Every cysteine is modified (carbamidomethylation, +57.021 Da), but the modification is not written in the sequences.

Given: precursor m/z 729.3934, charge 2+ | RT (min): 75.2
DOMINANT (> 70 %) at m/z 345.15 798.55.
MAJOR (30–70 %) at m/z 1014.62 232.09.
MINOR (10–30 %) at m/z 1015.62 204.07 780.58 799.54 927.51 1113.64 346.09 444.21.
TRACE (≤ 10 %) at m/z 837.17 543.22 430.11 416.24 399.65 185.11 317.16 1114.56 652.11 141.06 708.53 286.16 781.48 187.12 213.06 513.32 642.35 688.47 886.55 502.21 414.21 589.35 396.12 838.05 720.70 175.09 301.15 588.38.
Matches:
1) CALVSEPLSAALAR (99%)
Modifications: only the fixed ones
Calculated mass: 1456.7708 Da
Precursor error: +1.0 ppm
Share of listed intensity explained: 79%
What each peak is: {"y1": 175.09, "a2": 204.07, "b2": 232.09, "a3": 317.16, "b3": 345.15, "a4": 416.24, "b4": 444.21, "b5-H2O": 513.32, "y6": 588.38, "b6-H2O": 642.35, "y8-H2O": 780.58, "y8": 798.55, "y8 isotope": 799.54, "y9": 927.51, "y10": 1014.62, "y10 isotope": 1015.62, "y11": 1113.64, "y11 isotope": 1114.56}

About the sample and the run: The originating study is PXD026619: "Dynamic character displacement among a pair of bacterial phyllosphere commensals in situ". Organisms in this study: Rhizobium sp. Leaf68 and Sphingomonas sp. Leaf257. Proteins were subjected to digestion with trypsin. The measurements used Orbitrap Fusion as the mass spectrometer and HCD for fragmentation. Fragment tolerance: 0.5 m/z.